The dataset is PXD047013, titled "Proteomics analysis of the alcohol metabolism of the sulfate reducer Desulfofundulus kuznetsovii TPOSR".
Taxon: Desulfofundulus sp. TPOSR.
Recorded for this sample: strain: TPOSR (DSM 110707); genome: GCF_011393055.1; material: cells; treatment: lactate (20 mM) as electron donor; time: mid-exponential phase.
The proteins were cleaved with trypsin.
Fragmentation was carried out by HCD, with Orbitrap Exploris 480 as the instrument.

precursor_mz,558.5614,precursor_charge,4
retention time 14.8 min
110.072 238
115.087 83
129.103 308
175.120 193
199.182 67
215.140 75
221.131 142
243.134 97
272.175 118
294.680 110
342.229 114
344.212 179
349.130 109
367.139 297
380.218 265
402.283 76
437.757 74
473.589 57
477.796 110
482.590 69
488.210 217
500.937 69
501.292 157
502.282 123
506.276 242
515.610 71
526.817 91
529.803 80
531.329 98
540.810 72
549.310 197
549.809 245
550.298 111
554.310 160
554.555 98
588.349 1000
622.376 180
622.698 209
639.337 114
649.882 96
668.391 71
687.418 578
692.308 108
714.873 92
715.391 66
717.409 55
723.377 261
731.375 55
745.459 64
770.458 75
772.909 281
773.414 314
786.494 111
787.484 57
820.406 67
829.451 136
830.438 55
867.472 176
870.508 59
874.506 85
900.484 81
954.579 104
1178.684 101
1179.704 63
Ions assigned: 175.120: y1 | 402.283: y3 | 531.329: y4 | 588.349: y5 | 294.680: y5++ | 687.418: y6 | 344.212: y6++ | 786.494: y7 | 954.579: y9 | 477.796: y9++ | 649.882: y12++ | 770.458: y14++ | 622.376: y17+++ | 501.292: y18++++ | 529.803: y19++++ | 367.139: b3 | 692.308: b6 | 820.406: b7 | 639.337: b11++ | 723.377: b13++ | 482.590: b13+++ | 772.909: b14++ | 515.610: b14+++ | 1179.704: y11-H2O | 349.130: b3-H2O | 714.873: b13-NH3++ | 554.310: prec-NH3++++ | 215.140: LT internal | 110.072: immonium H | 773.414: b14++ isotope
Potential peptides:
  DNHPVEKLTKDPAVVGEVKR, probability 0.99
Mods: none
Formula: C97H163N29O31
Calculated mass: 2230.2070 Da
Precursor mass error: +4.3 ppm
Explained intensity: 57%
Bonds covered: 13 of 19
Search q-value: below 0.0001
Order not fixed by the main ion series: P4-E6, T9-D11, P12-A13, V18-K19